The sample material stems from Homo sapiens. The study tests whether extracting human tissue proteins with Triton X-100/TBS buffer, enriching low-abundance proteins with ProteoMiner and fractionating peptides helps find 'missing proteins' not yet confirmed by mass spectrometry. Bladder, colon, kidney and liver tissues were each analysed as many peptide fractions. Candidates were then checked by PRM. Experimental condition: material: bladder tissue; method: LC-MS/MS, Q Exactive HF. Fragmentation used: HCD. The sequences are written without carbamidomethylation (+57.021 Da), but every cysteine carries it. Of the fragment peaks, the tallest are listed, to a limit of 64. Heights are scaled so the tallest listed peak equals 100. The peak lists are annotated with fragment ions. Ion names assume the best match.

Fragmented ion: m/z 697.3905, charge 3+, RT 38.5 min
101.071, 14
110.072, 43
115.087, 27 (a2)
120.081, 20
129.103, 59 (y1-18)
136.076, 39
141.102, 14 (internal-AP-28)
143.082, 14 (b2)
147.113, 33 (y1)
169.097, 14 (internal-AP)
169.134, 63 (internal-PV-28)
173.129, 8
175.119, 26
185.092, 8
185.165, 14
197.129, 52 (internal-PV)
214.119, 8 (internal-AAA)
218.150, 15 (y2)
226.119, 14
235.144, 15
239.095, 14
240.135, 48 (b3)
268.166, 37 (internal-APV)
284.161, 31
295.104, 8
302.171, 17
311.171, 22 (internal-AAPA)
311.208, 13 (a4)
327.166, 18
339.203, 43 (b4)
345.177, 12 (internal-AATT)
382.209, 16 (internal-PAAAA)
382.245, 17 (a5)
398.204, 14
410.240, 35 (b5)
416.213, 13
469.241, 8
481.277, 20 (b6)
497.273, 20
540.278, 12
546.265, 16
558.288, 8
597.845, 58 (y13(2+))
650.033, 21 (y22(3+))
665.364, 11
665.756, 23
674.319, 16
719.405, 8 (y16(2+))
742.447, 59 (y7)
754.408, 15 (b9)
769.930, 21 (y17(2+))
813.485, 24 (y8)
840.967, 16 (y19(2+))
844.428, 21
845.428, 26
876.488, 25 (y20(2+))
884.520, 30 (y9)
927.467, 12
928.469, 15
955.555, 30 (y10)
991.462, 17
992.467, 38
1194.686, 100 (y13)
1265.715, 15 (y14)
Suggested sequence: AAPVAAATTAAPAAAAAPAKVEAK (0.99)
Molecular formula: C92H156N26O29; Theoretical neutral mass: 2089.1532 Da; Bond coverage: 16 of 23; From protein: Large ribosomal subunit protein uL10 (RPLP0, P05388); Measured neutral mass: 2089.150 Da; Residues the ladder does not order: P12-A14, P18-E22
Apparently also in the isolation window: STLVM(ox)GIQQENR, charge 2, m/z 696.35; its peaks: y1 175.119, b3 302.171, y4 546.265, y5 674.319, y7 844.428, y8 991.462